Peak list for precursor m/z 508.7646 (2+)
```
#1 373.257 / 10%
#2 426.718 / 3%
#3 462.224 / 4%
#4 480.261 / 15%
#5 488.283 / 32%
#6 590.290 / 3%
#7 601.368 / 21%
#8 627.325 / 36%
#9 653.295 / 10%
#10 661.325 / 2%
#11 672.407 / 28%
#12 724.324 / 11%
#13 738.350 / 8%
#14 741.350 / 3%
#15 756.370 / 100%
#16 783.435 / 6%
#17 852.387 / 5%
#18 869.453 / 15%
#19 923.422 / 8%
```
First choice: FLEFFASR [high]
Molecular formula: C50H69N11O12 | Share of listed intensity explained: 55% | Bond coverage: 4 of 7 | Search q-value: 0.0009 | Order not fixed by the main ion series: F5-R8
Marked peaks: 480.261 y4, 627.325 y5 +F, 756.370 y6 +E, 869.453 y7 +L, 738.350 y6-H2O, 426.718 y7-NH3++

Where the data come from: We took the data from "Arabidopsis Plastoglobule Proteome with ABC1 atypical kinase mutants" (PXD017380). The specimen is from Arabidopsis thaliana. The sample: strain: Col-0; time: 2.5 weeks growth; medium: soil, 16 hour photoperiod. Digestion: trypsin. Spectra from Q Exactive.